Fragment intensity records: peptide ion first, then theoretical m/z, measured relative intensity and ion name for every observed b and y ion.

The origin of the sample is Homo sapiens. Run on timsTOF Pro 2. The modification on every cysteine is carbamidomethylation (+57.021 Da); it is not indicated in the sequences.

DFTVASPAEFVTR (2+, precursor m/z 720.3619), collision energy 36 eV
263.103	52	b2
364.150	28	b3
463.219	22	b4
522.303	38	y4
534.256	48	b5
621.288	27	b6
651.346	11	y5
722.383	23	y6
819.436	100	y7
906.468	43	y8
977.505	52	y9
1076.573	35	y10
1177.621	18	y11

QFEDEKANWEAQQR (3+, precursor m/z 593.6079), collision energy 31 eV
409.201	10	y6²⁺
431.236	40	y3
502.273	100	y4
565.789	66	y9²⁺
630.310	36	y10²⁺
631.316	65	y5
752.345	19	y12²⁺
817.395	10	y6
825.879	33	y13²⁺
931.438	9	y7
1002.475	25	y8
1259.613	18	y10

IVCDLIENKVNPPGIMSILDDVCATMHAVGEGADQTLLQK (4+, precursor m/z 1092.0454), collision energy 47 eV
275.171	58	y2
373.190	46	b3
388.255	31	y3
423.240	63	y7²⁺
488.217	16	b4
543.287	55	b9²⁺
592.821	66	b10²⁺
601.301	98	b5
602.387	30	y5
649.842	100	b11²⁺
698.369	65	b12²⁺
714.385	65	b6
730.446	24	y6
775.406	70	b14²⁺
799.404	66	y15²⁺
831.948	55	b15²⁺
843.428	49	b7
845.473	18	y7
897.468	12	b16²⁺
916.510	53	y8
957.471	39	b8
1014.996	52	y19²⁺
1054.068	30	b19²⁺
1072.509	13	y20²⁺
1085.566	13	b9
1130.023	49	y21²⁺
1159.595	27	y11
1184.634	67	b10
1186.565	64	y22²⁺
1218.629	28	b22²⁺
1243.107	78	y23²⁺
1258.664	47	y12
1286.623	69	y24²⁺
1298.645	13	b23²⁺
1298.677	69	b11
1329.701	41	y13
1352.143	99	y25²⁺
1408.685	65	y26²⁺
1437.196	34	y27²⁺
1485.722	63	y28²⁺
1518.737	14	b27²⁺
1534.249	82	y29²⁺
1591.270	48	y30²⁺

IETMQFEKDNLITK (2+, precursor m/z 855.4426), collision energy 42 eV
344.182	49	b3
474.329	92	y4
475.222	100	b4
588.372	23	y5
703.398	43	y6
960.536	21	y8
1107.604	23	y9
1122.514	72	b9
1236.557	72	b10

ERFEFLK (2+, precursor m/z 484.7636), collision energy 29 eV
260.197	12	y2
286.151	17	b2
407.265	33	y3
433.219	10	b3
536.308	21	y4
562.262	100	b4
683.376	10	y5
709.330	90	b5
822.414	45	b6
839.477	28	y6

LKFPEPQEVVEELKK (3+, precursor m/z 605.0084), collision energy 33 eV
388.292	45	y3
389.255	100	b3
420.734	48	b7²⁺
517.334	34	y4
599.838	71	y10²⁺
615.350	38	b5
646.377	41	y5
712.403	38	b6
712.885	64	y12²⁺
745.445	17	y6
844.514	36	y7
973.556	64	y8
1068.572	90	b9

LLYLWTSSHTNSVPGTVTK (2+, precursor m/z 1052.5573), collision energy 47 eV
602.351	99	y6
701.419	16	y7
1003.542	100	y10
1140.601	65	y11
1227.633	38	y12
1314.665	62	y13
1316.663	16	b11
1502.764	58	b13
1656.838	14	b15

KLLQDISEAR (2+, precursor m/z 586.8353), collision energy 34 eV
355.270	79	b3
462.231	89	y4
575.315	23	y5
690.342	89	y6
818.400	77	y7
931.484	27	y8
1044.568	100	y9